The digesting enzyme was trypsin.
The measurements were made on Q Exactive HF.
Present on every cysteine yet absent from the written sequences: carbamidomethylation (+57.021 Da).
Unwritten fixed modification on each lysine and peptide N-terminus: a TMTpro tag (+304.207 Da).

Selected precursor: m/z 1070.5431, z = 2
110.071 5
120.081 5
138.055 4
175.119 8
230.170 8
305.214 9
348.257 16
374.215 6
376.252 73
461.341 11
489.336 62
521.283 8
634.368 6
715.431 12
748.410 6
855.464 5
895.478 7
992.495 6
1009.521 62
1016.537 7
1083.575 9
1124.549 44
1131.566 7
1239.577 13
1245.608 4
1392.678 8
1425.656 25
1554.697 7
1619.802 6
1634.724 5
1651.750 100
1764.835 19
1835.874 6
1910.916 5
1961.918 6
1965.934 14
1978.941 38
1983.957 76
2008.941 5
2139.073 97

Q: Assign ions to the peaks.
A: 175.12 (y1 +R), 374.22 (y4 +AAG), 521.28 (y5 +F), 634.37 (y6 +I), 748.41 (y7 +N), 895.48 (y8 +F), 1009.52 (y9 +N), 1124.55 (y10 +D), 1239.58 (y11 +D), 1425.66 (y12 +W), 1554.70 (y13 +E), 1651.75 (y14 +P), 1764.84 (y15 +L), 376.25 (b1 +A), 489.34 (b2 +L), 715.43 (b4 +PE), 1016.54 (b6 +WD), 1131.57 (b7 +D), 1245.61 (b8 +N), 1392.68 (b9 +F), 1619.80 (b11 +NI), 992.50 (y9-NH3), 1634.72 (y14-NH3), 348.26 (a1), 461.34 (a2), 120.08 (immonium F), 305.21 (cleaved tag)

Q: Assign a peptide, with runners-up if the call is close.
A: ALPEWDDNFNIFAAGR (prob. 99%)

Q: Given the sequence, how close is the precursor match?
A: Compared with the calculated m/z (1070.5428), the error amounts to +0.3 ppm.

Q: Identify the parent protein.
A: Rab11 family-interacting protein 5 (Rab11fip5, A0A0G2K1W1), residues 635 to 650.

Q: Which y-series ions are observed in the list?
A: y1, y4, y5, y6, y7, y8, y9, y10, y11, y12, y13, y14 and y15.